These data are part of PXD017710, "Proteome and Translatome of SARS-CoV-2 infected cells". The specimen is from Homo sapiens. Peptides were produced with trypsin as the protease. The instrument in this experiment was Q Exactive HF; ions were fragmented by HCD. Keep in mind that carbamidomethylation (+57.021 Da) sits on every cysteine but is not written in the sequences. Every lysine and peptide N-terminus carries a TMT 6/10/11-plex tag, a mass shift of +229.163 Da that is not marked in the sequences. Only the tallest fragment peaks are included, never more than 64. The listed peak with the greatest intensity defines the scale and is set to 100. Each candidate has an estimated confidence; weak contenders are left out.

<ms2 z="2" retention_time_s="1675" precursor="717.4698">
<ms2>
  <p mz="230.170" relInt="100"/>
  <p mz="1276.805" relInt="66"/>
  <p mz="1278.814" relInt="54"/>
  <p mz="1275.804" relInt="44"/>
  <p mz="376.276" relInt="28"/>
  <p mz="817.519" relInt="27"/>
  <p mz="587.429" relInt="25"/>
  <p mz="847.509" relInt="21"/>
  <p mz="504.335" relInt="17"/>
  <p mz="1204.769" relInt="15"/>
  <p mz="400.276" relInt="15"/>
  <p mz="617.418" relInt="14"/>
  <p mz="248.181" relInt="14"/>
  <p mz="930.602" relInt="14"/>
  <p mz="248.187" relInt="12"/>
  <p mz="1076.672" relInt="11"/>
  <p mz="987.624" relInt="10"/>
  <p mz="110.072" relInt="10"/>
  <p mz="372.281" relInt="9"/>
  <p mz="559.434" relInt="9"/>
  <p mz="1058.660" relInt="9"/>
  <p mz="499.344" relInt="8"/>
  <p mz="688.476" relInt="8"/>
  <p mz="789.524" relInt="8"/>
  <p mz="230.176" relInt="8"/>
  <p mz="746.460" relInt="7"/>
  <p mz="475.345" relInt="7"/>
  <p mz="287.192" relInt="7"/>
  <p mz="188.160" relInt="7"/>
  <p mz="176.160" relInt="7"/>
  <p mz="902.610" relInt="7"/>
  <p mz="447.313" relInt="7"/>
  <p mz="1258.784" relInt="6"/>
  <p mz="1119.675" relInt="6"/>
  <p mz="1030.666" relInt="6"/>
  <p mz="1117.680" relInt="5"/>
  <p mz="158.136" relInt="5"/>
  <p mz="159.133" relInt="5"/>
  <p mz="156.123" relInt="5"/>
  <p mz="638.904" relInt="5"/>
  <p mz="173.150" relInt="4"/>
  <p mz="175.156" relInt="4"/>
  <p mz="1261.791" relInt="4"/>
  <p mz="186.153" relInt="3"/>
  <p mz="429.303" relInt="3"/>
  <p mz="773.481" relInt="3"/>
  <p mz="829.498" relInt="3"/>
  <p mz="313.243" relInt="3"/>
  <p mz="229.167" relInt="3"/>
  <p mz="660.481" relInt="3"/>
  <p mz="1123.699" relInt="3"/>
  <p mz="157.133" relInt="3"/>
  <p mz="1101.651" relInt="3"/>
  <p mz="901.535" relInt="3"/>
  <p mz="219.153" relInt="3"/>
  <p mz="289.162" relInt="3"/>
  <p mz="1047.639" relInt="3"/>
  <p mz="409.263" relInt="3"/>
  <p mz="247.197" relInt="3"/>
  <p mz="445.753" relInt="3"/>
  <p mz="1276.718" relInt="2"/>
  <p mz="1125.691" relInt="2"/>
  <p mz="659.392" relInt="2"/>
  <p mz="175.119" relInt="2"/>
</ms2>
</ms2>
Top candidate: KTELGAK (secure)
Calculated monoisotopic mass: 1432.9222 Da
Mass error: +2.0 ppm
Backbone bonds with an ion: 6 of 6
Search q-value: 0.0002
Protein: Eukaryotic translation initiation factor 3 subunit A (EIF3A, Q14152)
Position in protein: 645-651
Species: Homo sapiens
Observed mass: 1432.925 Da
Annotated peaks: y1 at 376.276 | y2 at 447.313 | y3 at 504.335 | y4 at 617.418 | y5 at 746.460 | y6 at 847.509 | b1 at 587.429 | b2 at 688.476 | b3 at 817.519 | b4 at 930.602 | b5 at 987.624 | b6 at 1058.660 | y2-H2O at 429.303 | y6-H2O at 829.498 | a1 at 559.434 | a2 at 660.481 | a3 at 789.524 | a4 at 902.610 | a6 at 1030.666 | intact tag at 230.170